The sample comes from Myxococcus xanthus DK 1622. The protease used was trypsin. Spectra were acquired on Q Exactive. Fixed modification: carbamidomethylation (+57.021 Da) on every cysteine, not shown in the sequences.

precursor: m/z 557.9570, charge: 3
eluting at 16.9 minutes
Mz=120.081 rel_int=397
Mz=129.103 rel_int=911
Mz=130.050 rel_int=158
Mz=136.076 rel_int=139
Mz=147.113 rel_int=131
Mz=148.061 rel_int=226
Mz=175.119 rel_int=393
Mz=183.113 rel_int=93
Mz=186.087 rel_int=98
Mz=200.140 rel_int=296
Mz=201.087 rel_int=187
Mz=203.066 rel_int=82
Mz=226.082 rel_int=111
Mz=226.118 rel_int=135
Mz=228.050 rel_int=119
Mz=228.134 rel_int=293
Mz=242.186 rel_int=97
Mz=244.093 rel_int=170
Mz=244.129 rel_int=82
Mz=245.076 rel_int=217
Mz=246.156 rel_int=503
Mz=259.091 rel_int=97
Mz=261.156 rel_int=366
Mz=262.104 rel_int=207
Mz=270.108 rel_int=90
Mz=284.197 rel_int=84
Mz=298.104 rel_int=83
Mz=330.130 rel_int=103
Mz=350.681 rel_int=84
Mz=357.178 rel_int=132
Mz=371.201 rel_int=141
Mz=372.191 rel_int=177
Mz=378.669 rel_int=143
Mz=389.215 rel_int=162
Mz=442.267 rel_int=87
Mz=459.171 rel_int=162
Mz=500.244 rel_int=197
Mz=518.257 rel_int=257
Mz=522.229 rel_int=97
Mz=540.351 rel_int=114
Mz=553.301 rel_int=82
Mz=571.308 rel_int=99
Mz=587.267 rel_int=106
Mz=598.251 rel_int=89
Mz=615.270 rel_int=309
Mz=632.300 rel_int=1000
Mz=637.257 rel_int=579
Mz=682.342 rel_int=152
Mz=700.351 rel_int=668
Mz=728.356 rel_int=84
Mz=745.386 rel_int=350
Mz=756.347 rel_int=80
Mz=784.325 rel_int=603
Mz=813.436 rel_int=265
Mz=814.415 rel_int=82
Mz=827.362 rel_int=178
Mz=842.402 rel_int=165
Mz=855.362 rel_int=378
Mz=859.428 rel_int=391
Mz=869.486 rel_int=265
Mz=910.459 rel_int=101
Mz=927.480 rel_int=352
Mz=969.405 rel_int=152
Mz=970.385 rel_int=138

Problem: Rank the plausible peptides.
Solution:
1) IKAEEEININEQNK (0.99)

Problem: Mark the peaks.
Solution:
632.300: y_5
129.103: y_1-H2O
700.351: b_6
859.428: y_7
261.156: y_2
927.480: b_8
745.386: y_6
615.270: y_5-NH3
813.436: b_7
518.257: y_4
500.244: y_4-H2O
372.191: y_3-NH3
842.402: y_7-NH3
459.171: int AEEE
389.215: y_3
682.342: b_6-H2O
357.178: int EIN
147.113: y_1
330.130: int AEE
910.459: b_8-NH3
571.308: b_5
242.186: b_2
442.267: b_4
728.356: y_6-NH3
350.681: b_6(2+)
553.301: b_5-H2O
244.129: y_2-NH3